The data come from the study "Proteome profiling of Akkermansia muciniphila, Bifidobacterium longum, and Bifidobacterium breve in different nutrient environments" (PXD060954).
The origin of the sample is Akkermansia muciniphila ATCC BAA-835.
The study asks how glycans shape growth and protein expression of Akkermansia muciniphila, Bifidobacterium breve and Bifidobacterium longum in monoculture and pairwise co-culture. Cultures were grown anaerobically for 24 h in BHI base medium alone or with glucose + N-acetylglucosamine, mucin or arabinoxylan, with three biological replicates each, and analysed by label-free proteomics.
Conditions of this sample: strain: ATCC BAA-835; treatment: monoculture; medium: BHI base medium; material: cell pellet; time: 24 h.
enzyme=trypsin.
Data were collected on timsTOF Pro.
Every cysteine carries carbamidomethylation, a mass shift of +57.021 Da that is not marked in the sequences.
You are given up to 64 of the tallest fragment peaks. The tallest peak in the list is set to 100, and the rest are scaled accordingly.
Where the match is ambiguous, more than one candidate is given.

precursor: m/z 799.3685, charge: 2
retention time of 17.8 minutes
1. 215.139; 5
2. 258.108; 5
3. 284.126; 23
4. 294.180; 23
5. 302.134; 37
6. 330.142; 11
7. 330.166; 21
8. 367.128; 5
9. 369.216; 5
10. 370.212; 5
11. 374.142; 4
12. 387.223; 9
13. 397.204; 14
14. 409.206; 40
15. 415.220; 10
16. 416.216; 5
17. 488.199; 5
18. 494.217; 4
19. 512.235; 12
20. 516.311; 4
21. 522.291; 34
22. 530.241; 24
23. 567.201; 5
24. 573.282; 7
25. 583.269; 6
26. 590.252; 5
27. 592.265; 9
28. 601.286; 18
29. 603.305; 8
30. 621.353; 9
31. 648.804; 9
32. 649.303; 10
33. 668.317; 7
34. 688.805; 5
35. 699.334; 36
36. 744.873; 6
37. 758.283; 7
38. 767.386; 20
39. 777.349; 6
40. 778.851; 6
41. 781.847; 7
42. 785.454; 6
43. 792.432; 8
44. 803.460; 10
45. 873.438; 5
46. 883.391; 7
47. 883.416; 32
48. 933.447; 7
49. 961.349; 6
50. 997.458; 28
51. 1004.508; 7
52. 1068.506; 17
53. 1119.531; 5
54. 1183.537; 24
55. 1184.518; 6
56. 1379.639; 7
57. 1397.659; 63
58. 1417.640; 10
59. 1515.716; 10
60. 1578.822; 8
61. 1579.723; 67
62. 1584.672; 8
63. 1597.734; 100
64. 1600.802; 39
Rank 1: AETLDANDM(ox)VLDFK (firm)
Monoisotopic mass: 1596.7341 Da
Mass error: -7.3 ppm
Intensity explained: 65%
Cleavages seen: 10 of 13
From protein: 6-carboxy-5,6,7,8-tetrahydropterin synthase (Amuc_2146, B2UPS6)
Organism: Akkermansia muciniphila
Observed mass: 1596.722 Da
Stretches of unproven order: A1-E2, D8-M9, F13-K14
Ion assignments: y2 (294.180), y3 (409.206), y4 (522.291), y5 (621.353), y7 (883.416), y8 (997.458), y9 (1068.506), y10 (1183.537), y10²⁺ (592.265), y11²⁺ (648.804), y12 (1397.659), y12²⁺ (699.334), b3 (302.134), b4 (415.220), b5 (530.241), b6 (601.286), y10-CH4SO (1119.531), y12-H2O (1379.639), b3-H2O (284.126), b4-H2O (397.204), b5-H2O (512.235), b6-H2O (583.269), a4 (387.223), a6 (573.282), precursor (1597.734), internal TL (215.139), internal TLD (330.166), y11²⁺ isotope (649.303)